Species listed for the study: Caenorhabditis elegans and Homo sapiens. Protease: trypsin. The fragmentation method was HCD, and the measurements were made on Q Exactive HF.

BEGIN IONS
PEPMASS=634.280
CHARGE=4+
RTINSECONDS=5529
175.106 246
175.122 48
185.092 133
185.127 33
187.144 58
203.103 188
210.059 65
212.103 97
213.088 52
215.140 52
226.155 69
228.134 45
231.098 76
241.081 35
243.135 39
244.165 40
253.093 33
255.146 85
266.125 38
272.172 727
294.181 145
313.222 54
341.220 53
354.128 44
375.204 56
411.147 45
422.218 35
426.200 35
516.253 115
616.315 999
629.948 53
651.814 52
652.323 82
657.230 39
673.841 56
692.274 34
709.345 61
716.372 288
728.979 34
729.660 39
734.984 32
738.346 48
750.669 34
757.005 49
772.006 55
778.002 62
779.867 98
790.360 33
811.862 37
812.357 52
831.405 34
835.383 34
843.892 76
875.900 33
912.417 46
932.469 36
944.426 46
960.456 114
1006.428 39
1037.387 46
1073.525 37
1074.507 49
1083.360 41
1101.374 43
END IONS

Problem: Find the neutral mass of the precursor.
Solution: Evaluating 4 × (m/z − 1.00728) gives 2533.091 Da.

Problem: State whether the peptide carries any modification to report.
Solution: Yes: oxidation on M9.

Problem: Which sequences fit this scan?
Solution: TTEEADHQM[+15.9949]EDPFRDPFAEPR, probability 99%

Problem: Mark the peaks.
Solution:
* 175.106 = a2
* 175.122 = y1
* 185.092 = b2-H2O
* 203.103 = b2
* 213.088 = internal DP
* 231.098 = internal TE
* 253.093 = internal DH
* 255.146 = y2-NH3
* 266.125 = internal HQ
* 272.172 = y2
* 516.253 = internal DPFR
* 616.315 = y10++
* 629.948 = y15+++
* 673.841 = y11++
* 716.372 = y6
* 734.984 = y18+++
* 738.346 = y12++
* 778.002 = y19+++
* 779.867 = y13-CH4SO++
* 811.862 = y13++
* 812.357 = y13++ isotope
* 831.405 = y7
* 843.892 = y14-CH4SO++
* 875.900 = y14++
* 944.426 = y15++

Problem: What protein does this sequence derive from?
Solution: EGF-like domain-containing protein (gldi-2, Q7JP80, Caenorhabditis elegans), residues 865 to 885.

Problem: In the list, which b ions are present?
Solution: b2.

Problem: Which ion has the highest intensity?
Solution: The m/z 616.315 peak is y10++, meaning the last 10 residues (PFRDPFAEPR), charge 2+.